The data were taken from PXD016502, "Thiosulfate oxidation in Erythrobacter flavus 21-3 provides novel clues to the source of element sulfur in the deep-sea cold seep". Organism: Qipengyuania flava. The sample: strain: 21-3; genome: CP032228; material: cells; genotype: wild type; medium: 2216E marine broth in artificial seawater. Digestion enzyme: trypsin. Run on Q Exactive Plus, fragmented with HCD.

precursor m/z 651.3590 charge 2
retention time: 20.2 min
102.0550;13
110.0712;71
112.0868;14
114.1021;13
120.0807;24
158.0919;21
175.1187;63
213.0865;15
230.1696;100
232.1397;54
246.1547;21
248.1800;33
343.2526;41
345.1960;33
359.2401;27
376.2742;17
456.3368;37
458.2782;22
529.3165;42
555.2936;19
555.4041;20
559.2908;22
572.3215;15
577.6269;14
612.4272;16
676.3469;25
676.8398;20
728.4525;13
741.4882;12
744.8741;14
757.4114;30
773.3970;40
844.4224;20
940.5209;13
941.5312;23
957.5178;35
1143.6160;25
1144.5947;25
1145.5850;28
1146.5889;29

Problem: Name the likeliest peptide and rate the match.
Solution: (+229.16)-DLAPMIAEGR
Reliability: confident, 99%

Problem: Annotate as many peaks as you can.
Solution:
m/z 102.0550: imm. E
m/z 112.0868: imm. R-NH3
m/z 158.0919: y1-NH3
m/z 175.1187: y1
m/z 230.1696: tag ion
m/z 232.1397: y2
m/z 345.1960: b1
m/z 458.2782: b2
m/z 529.3165: b3
m/z 676.3469: y6
m/z 757.4114: b5
m/z 773.3970: y7
m/z 941.5312: b7
m/z 957.5178: y9

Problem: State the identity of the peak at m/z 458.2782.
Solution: The peak at m/z 458.2782 comes from b2, that is, the first 2 residues (DL), charge 1+.

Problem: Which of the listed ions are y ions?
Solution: y1, y2, y6, y7 and y9.

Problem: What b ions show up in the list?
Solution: b1, b2, b3, b5 and b7.

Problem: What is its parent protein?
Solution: DNA-binding transcriptional regulator NtrC (ntrC, A0A5P6NCI3), residues 280 to 289.